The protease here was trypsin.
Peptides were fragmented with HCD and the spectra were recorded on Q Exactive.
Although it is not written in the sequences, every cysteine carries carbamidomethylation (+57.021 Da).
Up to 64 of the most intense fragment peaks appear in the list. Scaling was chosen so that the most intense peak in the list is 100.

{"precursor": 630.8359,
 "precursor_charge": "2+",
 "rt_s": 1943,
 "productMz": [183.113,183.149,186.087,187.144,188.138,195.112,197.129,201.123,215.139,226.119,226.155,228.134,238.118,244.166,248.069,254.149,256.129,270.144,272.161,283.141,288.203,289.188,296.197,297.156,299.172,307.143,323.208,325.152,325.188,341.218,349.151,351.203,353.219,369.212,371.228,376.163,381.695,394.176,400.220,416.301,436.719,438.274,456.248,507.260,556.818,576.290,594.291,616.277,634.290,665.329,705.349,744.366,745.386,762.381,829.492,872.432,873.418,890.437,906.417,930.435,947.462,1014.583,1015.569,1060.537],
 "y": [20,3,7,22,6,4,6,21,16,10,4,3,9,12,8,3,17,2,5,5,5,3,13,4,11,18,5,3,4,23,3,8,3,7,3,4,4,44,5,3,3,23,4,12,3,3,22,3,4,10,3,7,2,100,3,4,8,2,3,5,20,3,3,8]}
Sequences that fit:
* VTIGQPASISCK (0.99)
PTMs: only the fixed ones; Molecular formula: C53H93N15O18S; Theoretical neutral mass: 1259.6544 Da; Bonds covered: 9 of 11; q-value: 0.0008; Peptide ends: one end was not made by the enzyme; Order not shown by the fragments: V1-T2, C11-K12
Fragment assignments: b2-H2O (183.113); internal GQ (186.087); internal TI-CO (187.144); internal TI-H2O (197.129); b2 (201.123); internal TI (215.139); internal QP (226.119); internal PAS-H2O (238.118); internal SC (248.069); internal TIG-H2O (254.149); internal PAS (256.129); internal TIG (272.161); internal GQP (283.141); b3-H2O (296.197); internal QPA (297.156); internal IGQ (299.172); y2 (307.143); b4-H2O (353.219); internal PASI (369.212); b4 (371.228); y3-H2O (376.163); y7 2+ (381.695); y3 (394.176); internal TIGQ (400.220); y8-H2O 2+ (436.719); internal PASIS (456.248); y4 (507.260); y5 (594.291); internal PASISC (616.277); y6 (665.329); y7-H2O (744.366); y7 (762.381); y8-H2O (872.432); y8-NH3 (873.418); y8 (890.437); y9-NH3 (930.435); y9 (947.462); y10 (1060.537)